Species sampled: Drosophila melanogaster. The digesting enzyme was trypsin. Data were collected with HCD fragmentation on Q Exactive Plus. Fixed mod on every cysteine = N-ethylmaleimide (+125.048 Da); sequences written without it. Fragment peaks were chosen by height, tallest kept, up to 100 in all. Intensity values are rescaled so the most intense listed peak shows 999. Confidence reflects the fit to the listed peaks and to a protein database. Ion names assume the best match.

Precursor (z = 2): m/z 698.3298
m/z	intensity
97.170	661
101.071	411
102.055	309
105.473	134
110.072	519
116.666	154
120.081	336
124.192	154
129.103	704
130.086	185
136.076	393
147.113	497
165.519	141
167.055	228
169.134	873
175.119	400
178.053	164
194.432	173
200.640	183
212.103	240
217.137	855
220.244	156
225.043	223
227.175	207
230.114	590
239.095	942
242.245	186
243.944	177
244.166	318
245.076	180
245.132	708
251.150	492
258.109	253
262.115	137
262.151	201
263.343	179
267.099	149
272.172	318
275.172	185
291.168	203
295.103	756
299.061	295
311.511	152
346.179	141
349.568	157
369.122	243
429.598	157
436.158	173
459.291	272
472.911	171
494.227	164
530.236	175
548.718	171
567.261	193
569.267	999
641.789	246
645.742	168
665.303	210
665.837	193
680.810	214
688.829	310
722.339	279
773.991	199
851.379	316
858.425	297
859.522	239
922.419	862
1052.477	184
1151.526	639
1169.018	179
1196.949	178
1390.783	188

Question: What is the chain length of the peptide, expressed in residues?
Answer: Residues: 12.

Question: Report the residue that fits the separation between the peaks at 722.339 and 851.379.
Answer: A residue mass of 129.043, that of glutamate (E), matches the observed gap of 129.040.

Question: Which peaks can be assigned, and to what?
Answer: 147.113 is y1 +K, 494.227 is y4 +EM[Oxidation]A, 722.339 is y6 +VE, 851.379 is y7 +E, 922.419 is y8 +A, 1151.526 is y10 +TQ, 641.789 is y11 2+ +M, 245.132 is b2 +IM, 346.179 is b3 +T, 129.103 is y1-H2O, 130.086 is y1-NH3, 858.425 is y8-CH4SO, 567.261 is y10-H2O 2+, 217.137 is a2, 101.071 is Q immonium, 102.055 is E immonium

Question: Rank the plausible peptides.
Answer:
1) IMTQAEVEEM[Oxidation]AK	99%

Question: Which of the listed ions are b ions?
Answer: b2 and b3.

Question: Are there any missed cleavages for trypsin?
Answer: None were missed.

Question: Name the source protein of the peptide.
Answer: Uncharacterized protein, isoform C (CG31367, A0A0B4KFB8), residues 149 to 160 (shared; other genes: 1).